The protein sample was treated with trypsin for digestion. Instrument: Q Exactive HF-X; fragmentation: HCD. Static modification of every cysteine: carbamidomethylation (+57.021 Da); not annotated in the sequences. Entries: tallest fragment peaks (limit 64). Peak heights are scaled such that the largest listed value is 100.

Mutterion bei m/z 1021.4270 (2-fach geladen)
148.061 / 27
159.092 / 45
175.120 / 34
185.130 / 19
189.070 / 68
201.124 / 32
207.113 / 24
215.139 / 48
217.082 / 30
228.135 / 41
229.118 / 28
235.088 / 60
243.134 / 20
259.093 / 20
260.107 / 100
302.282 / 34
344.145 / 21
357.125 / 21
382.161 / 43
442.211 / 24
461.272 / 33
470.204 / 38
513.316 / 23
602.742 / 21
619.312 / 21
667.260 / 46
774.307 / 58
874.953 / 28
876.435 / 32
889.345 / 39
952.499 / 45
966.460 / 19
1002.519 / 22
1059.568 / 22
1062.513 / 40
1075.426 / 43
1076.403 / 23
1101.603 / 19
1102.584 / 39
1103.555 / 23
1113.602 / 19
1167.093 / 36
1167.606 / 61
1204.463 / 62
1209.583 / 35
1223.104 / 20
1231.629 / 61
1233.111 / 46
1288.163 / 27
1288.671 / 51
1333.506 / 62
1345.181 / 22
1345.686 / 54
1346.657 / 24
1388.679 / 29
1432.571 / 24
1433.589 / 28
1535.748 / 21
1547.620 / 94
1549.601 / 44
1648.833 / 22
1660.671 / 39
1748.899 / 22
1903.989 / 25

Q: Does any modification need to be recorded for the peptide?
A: No reportable modification.

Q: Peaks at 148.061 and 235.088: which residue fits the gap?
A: The gap amounts to 87.027; the matching residue is serine (S) at residue mass 87.032.

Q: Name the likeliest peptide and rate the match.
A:
#1 VFHSGMDDWEEVDIFSE	0.99

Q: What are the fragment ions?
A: 148.061 y1, 235.088 y2, 382.161 y3, 889.345 b8, 1075.426 b9, 1204.463 b10, 602.742 b10(2+), 1333.506 b11, 667.260 b11(2+), 1432.571 b12, 1547.620 b13, 774.307 b13(2+), 1660.671 b14, 217.082 y2-H2O, 344.145 int. EVD, 159.092 imm W

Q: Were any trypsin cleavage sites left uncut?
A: Zero.

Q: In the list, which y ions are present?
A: y1, y2 and y3.